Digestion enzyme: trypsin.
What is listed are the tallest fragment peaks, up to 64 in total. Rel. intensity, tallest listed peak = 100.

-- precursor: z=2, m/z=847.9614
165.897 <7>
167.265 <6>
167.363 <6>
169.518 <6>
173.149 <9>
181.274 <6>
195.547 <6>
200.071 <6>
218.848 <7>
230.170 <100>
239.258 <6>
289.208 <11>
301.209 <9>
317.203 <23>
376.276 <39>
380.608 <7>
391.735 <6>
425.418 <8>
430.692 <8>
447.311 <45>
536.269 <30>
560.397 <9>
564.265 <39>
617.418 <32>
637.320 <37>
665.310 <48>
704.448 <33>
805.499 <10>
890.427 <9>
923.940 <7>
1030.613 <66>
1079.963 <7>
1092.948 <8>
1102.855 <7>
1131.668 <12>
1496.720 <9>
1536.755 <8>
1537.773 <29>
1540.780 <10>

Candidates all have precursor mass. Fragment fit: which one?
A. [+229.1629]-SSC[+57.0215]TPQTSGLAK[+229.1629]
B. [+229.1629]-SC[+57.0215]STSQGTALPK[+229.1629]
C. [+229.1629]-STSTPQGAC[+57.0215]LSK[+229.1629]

Pick A, [+229.1629]-SSC[+57.0215]TPQTSGLAK[+229.1629]. Matched fragment ions of the b and y series: 12 for A, 6 for B and 2 for C.

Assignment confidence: very strong, 99%
Interpreted peaks:
376.276  y1
447.311  y2
560.397  y3
617.418  y4
704.448  y5
805.499  y6
1030.613  y8
1131.668  y9
317.203  b1
564.265  b3
665.310  b4
890.427  b6
289.208  a1
536.269  a3
637.320  a4
230.170  tag ion